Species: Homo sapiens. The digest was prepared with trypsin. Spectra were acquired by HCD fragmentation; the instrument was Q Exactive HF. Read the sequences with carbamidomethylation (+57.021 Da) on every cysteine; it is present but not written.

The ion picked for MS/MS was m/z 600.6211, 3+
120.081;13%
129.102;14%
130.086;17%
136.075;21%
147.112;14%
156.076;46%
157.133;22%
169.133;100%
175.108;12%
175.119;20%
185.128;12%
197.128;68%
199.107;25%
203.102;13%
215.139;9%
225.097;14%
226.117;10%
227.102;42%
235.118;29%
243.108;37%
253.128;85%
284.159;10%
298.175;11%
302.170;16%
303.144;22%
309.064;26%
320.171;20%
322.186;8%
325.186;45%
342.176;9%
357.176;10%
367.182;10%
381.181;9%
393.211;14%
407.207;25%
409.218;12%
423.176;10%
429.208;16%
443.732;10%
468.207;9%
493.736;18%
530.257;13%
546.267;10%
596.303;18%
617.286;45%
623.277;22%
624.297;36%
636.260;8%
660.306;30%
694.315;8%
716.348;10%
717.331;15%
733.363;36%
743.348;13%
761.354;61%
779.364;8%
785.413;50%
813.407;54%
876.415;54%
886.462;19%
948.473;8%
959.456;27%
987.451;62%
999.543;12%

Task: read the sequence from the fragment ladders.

For precursor m/z 600.6211 and charge 3+: neutral mass 1798.841 Da.

y series, C-terminal residue first, counted from water plus a proton (19.018):
y1 156.076: +137.058 = H
y2 243.108: +87.032 = S
y3 342.176: +99.068 = V
y4 429.208: +87.032 = S
y5 530.257: +101.049 = T
y6 617.286: +87.029 = S
y7 716.348: +99.062 = V
y8 813.407: +97.059 = P
Interval from the last y ion to the full peptide (MH+): 986.44 = a gap that this step does not resolve

Stepping through the b ions from the N-terminus, beginning from a proton (1.007):
b2 320.171: +319.164 = possibly R + Y
b4 546.267: +226.096 = possibly E + P
b5 660.306: +114.039 = N
b6 761.354: +101.048 = T
b8 987.451: +226.097 = possibly E + P

Sequence with mass gaps: [gap 319.164][gap 226.096]NT[gap 226.097]PVSTSVSH.

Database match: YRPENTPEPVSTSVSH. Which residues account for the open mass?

- YR: calculated 319.164, observed 319.164
- PE: calculated 226.095, observed 226.096
- PE: calculated 226.095, observed 226.097
Peptide mass: 1798.849 Da (calculated).

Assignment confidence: 0.99
Fragment ions: 136.08 -> Imm-Y | 156.08 -> y1 | 225.10 -> y2-18 | 243.11 -> y2 | 284.16 -> int. PVS | 303.14 -> b2-17 | 320.17 -> b2 | 342.18 -> y3 | 381.18 -> b6^2+ | 407.21 -> y8^2+ | 429.21 -> y4 | 530.26 -> y5 | 546.27 -> b4 | 617.29 -> y6 | 660.31 -> b5 | 716.35 -> y7 | 733.36 -> a6 | 743.35 -> b6-18 | 761.35 -> b6 | 813.41 -> y8 | 959.46 -> a8 | 987.45 -> b8